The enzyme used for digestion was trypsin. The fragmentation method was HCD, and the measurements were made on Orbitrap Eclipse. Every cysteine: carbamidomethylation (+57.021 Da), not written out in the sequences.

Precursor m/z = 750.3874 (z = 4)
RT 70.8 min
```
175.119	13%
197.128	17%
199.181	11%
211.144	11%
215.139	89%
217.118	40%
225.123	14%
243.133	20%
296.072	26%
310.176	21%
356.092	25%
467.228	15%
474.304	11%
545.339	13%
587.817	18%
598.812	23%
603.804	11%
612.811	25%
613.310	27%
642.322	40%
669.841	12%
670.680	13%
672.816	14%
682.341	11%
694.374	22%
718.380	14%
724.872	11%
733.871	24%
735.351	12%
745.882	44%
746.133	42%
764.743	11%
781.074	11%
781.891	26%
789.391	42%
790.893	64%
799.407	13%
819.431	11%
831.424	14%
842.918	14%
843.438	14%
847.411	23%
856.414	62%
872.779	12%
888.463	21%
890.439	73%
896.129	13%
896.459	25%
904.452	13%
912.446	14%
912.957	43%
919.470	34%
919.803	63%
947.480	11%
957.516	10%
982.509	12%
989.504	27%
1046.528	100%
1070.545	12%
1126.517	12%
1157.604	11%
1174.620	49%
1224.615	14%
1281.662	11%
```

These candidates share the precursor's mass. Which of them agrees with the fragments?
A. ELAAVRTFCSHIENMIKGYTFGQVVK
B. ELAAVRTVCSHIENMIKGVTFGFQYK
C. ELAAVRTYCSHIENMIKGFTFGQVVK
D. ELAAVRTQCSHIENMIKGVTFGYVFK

Choose B, ELAAVRTVCSHIENMIKGVTFGFQYK. Matched ions (b and y): 2 for A, 18 for B, 2 for C and 3 for D.

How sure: firm
Fragment annotation: 310.176 (y2), 642.322 (y5), 789.391 (y6), 890.439 (y7), 989.504 (y8), 1046.528 (y9), 1174.620 (y10), 587.817 (y10(2+)), 831.424 (y14(2+)), 919.470 (y24(3+)), 243.133 (b2), 1224.615 (b11), 612.811 (b11(2+)), 733.871 (b13(2+)), 790.893 (b14(2+)), 856.414 (b15(2+)), 912.957 (b16(2+)), 670.680 (b18(3+)), 1157.604 (y10-17), 947.480 (y16-18(2+)), 225.123 (b2-18), 982.509 (b9-18), 603.804 (b11-18(2+)), 724.872 (b13-18(2+)), 781.891 (b14-18(2+)), 847.411 (b15-18(2+)), 904.452 (b16-17(2+)), 215.139 (a2), 745.882 (prec-18(4+)), 746.133 (prec-17(4+)), 467.228 (internal SHIE), 613.310 (b11(2+) 13C), 919.803 (y24(3+) 13C)